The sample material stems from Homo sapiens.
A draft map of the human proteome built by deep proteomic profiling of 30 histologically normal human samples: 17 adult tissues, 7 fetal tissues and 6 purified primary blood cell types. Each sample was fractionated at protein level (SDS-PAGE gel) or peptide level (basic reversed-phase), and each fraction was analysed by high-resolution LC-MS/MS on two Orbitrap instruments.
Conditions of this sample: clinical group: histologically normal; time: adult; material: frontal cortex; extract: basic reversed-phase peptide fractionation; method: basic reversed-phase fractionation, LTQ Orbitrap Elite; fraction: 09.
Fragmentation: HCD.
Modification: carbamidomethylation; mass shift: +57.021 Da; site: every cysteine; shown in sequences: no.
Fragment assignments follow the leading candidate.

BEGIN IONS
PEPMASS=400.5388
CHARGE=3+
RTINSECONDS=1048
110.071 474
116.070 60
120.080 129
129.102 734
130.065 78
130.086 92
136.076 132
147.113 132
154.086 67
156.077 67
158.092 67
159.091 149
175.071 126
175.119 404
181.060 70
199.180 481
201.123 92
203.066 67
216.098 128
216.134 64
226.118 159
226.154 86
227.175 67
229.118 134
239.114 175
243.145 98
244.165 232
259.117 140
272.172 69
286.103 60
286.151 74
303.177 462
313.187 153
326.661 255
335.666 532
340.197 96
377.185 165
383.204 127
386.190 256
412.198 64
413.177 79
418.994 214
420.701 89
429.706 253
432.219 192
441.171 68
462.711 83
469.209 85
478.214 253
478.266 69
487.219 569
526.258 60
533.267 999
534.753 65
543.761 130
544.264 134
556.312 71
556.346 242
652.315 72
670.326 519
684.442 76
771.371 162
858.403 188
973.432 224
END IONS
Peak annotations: 175.119 y1, 303.177 y2, 432.219 y3, 533.267 y4, 670.326 y5, 335.666 y5^2, 771.371 y6, 386.190 y6^2, 858.403 y7, 429.706 y7^2, 973.432 y8, 487.219 y8^2, 543.761 y9^2, 227.175 b2, 158.092 y1-NH3, 286.151 y2-NH3, 652.315 y5-H2O, 326.661 y5-H2O^2, 377.185 y6-H2O^2, 420.701 y7-H2O^2, 478.214 y8-H2O^2, 534.753 y9-H2O^2, 199.180 a2, 175.071 internal DS-CO, 201.123 internal ID-CO, 203.066 internal DS, 229.118 internal ID, 239.114 internal TH, 441.171 internal DSTH, 110.071 imm(H), 544.264 y9^2+i
Top hit: IIDSTHTEQR [confident, 99%]
Elemental formula: C49H82N16O19; Protein: Plasma membrane calcium-transporting ATPase 2 (ATP2B2, Q01814); Location: 803-812; Organism: Homo sapiens; Observed mass: 1198.595 Da; Residues whose order the peaks leave open: none